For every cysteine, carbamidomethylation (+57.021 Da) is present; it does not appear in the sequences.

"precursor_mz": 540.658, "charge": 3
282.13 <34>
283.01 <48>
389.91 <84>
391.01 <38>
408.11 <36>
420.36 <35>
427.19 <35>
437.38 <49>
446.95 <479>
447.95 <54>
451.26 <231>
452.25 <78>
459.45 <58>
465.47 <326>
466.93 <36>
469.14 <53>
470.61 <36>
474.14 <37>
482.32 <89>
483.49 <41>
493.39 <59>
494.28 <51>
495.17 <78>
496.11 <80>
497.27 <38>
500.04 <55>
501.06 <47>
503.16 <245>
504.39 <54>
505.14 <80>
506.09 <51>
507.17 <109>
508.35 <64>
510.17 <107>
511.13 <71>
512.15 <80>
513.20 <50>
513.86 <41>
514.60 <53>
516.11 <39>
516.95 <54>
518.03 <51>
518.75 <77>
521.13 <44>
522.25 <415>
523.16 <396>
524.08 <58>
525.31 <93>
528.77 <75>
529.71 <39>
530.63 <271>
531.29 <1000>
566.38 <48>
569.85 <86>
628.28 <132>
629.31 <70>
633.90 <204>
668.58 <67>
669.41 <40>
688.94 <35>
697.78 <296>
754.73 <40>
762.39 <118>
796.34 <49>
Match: ILKKDIIQGEHLGR (high, 95%)
Explained intensity: 13% | Bonds covered: 4 of 13 | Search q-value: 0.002 | Protein: Tyrosine-protein kinase JAK1 (Jak1, P52332) | Location: 577-590 | Precursor neutral mass: 1618.952 Da
Explained peaks: 482.32 y4 | 796.34 y7 | 697.78 y12++ | 465.47 y12+++ | 505.14 b9++ | 389.91 y7-H2O++

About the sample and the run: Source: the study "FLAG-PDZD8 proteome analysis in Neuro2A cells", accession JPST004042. Sample species: Mus musculus. The study identifies proteins that bind PDZD8 in mouse Neuro2A cells. The FLAG-PDZD8 complex was immunopurified from cells stably expressing FLAG-PDZD8 or a control vector, separated by SDS-PAGE and analysed by shotgun proteomics; proteins found in the control were subtracted. The sample: strain: Neuro2A; material: cells; extract: anti-FLAG immunoprecipitate, SDS-PAGE separated. The enzyme used for digestion was trypsin. The instrument was LTQ Orbitrap. Fragment m/z values are accurate only to about 0.5.